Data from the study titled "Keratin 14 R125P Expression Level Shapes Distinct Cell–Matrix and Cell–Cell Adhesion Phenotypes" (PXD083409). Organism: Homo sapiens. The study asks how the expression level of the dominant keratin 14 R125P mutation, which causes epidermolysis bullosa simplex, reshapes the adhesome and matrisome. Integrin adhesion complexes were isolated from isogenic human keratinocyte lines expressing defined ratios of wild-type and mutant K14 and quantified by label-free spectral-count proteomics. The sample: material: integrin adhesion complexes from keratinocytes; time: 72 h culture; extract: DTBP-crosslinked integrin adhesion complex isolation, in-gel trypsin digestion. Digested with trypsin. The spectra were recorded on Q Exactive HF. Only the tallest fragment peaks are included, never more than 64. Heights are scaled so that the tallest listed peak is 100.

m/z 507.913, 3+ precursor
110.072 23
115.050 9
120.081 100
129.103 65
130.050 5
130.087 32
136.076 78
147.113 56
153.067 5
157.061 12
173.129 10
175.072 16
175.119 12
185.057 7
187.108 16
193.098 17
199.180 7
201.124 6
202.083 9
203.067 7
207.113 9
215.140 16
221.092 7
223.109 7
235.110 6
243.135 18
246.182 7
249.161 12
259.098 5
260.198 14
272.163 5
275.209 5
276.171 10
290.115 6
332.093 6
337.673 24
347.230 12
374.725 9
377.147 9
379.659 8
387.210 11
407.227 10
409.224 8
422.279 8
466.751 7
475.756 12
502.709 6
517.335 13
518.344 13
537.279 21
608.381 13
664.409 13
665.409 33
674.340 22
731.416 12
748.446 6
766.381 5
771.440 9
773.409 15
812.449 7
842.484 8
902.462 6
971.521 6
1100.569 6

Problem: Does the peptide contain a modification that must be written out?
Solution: None.

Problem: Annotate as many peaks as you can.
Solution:
ion	m/z
y1 +K	147.11
y2 +K	275.21
y3 +F	422.28
y5 +SV	608.38
y6 +Y	771.44
y7 +A	842.48
y8 +E	971.52
y9 +E	1100.57
b2 +SN	202.08
y1-H2O	129.10
y1-NH3	130.09
b2-NH3	185.06
F immonium	120.08
Y immonium	136.08

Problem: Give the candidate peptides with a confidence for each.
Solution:
* SNGYEEAYSVFKK, firm